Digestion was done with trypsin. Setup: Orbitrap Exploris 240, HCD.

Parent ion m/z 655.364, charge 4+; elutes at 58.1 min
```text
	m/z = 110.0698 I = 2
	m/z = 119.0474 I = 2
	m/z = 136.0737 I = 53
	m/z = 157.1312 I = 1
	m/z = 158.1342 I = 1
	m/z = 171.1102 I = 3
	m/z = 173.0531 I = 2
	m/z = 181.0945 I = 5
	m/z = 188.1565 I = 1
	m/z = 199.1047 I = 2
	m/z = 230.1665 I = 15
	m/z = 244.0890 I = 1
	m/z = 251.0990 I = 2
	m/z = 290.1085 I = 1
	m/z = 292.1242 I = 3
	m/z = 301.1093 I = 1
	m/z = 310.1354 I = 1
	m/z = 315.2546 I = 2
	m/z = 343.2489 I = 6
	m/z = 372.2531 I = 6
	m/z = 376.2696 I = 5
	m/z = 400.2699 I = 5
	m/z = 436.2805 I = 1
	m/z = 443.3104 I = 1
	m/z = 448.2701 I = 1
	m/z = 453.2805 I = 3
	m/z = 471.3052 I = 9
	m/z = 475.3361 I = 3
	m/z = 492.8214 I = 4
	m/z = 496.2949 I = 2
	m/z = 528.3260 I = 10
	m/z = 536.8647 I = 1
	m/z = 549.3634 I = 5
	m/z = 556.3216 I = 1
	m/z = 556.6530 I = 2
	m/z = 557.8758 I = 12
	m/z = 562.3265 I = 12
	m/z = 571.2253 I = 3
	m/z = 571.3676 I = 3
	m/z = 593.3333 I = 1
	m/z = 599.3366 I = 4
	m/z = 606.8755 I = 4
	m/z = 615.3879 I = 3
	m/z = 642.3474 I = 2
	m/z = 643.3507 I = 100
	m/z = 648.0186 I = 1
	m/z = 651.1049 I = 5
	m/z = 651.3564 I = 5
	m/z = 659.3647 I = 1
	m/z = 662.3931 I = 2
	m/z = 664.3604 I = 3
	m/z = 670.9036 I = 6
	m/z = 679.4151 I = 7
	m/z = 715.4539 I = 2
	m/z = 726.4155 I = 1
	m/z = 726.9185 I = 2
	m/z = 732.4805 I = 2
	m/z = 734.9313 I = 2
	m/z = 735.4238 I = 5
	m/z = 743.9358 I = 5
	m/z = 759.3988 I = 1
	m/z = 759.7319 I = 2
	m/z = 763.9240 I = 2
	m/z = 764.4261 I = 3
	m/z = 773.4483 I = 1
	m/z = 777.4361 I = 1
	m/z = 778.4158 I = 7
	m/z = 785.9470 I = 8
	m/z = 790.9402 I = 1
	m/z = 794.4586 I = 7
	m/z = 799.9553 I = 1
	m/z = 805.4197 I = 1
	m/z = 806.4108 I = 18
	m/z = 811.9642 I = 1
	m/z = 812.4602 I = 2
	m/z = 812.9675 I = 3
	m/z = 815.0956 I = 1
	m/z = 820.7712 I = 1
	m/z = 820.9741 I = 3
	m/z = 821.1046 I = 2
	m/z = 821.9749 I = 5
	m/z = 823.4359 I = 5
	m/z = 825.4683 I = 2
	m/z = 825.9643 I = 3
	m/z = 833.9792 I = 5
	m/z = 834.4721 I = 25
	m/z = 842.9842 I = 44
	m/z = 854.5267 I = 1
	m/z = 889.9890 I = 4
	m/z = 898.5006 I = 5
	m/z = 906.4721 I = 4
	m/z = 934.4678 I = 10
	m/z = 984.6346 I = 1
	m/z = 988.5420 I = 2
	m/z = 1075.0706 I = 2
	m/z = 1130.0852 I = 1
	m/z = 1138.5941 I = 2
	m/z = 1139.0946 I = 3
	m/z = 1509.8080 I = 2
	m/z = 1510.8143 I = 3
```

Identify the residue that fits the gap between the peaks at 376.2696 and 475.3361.
The peaks are 99.0665 apart, matching valine (V) with residue mass 99.0684.

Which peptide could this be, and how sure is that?
1. [+229.1629]-IGAGDYQPTEQDILRTRVK[+229.1629] (0.99)

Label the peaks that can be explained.
136.0737 [immonium Y], 171.1102 [PT-CO internal], 173.0531 [GD internal], 181.0945 [PT-H2O internal], 199.1047 [PT internal], 230.1665 [whole tag], 244.0890 [QD internal], 292.1242 [YQ internal], 301.1093 [GAGD internal], 315.2546 [a1], 343.2489 [b1], 372.2531 [y7³⁺], 376.2696 [y1], 400.2699 [b2], 436.2805 [y5-NH3²⁺], 443.3104 [a3], 453.2805 [y9³⁺], 471.3052 [b3], 475.3361 [y2], 492.8214 [y6-NH3²⁺], 496.2949 [y10³⁺], 528.3260 [b4], 549.3634 [y7-NH3²⁺], 557.8758 [y7²⁺], 562.3265 [y12³⁺], 571.2253 [PTEQD internal], 606.8755 [y8-NH3²⁺], 615.3879 [y8²⁺], 643.3507 [b5], 651.1049 [prec-NH3⁴⁺], 651.3564 [prec-NH3⁴⁺+i], 659.3647 [y14³⁺], 670.9036 [y9-NH3²⁺], 679.4151 [y9²⁺], 715.4539 [y4-NH3], 732.4805 [y4], 734.9313 [y10-H2O²⁺], 735.4238 [y10-NH3²⁺], 743.9358 [y10²⁺], 759.3988 [y18³⁺], 759.7319 [y18³⁺+i], 778.4158 [a6], 785.9470 [y11-NH3²⁺], 794.4586 [y11²⁺], 806.4108 [b6], 833.9792 [y12-H2O²⁺], 834.4721 [y12-NH3²⁺], 842.9842 [y12²⁺], 898.5006 [y13-NH3²⁺], 906.4721 [a7], 934.4678 [b7], 984.6346 [y6-NH3], 988.5420 [y14²⁺], 1130.0852 [y18-NH3²⁺], 1138.5941 [y18²⁺], 1139.0946 [y18²⁺+i]

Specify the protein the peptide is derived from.
Guanine nucleotide-binding protein G(o) subunit alpha (Gnao1, P18872), residues 163 to 181.

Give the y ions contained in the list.
y1, y2, y4, y7, y8, y9, y10, y11, y12, y14 and y18.